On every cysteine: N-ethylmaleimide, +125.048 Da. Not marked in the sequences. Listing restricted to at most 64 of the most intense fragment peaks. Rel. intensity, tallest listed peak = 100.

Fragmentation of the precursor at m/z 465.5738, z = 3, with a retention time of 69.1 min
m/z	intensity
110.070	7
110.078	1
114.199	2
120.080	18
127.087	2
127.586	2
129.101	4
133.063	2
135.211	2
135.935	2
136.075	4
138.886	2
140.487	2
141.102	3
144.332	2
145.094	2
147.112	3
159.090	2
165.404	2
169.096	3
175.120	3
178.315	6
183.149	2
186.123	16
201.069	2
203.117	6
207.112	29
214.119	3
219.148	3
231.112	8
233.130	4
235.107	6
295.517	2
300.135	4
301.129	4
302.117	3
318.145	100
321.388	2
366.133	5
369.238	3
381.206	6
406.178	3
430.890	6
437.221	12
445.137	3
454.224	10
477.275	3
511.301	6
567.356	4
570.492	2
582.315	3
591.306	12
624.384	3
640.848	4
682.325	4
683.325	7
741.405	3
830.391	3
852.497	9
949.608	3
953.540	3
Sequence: NVCTDILHLNK, probability 99%
Molecular formula: C60H99N17O19S; Monoisotopic mass: 1393.7024 Da; Mass error: -2.0 ppm; Intensity explained: 18%; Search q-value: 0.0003; Stretches of unproven order: N1-V2, H8-N10
Explained peaks: 147.112 is y1, 511.301 is y4, 624.384 is y5, 369.238 is y6^2+, 852.497 is y7, 953.540 is y8, 477.275 is y8^2+, 591.306 is y9^2+, 214.119 is b2, 129.101 is y1-H2O, 186.123 is a2, 110.070 is immonium H

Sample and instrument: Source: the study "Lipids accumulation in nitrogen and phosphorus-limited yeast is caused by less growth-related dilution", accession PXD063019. The study's record names Yarrowia lipolytica and Rhodotorula toruloides. Experimental condition: strain: IFO0880; material: cells; method: label-free data-dependent acquisition, Orbitrap Fusion Lumos. Enzyme: trypsin. Ion dissociation was performed by HCD.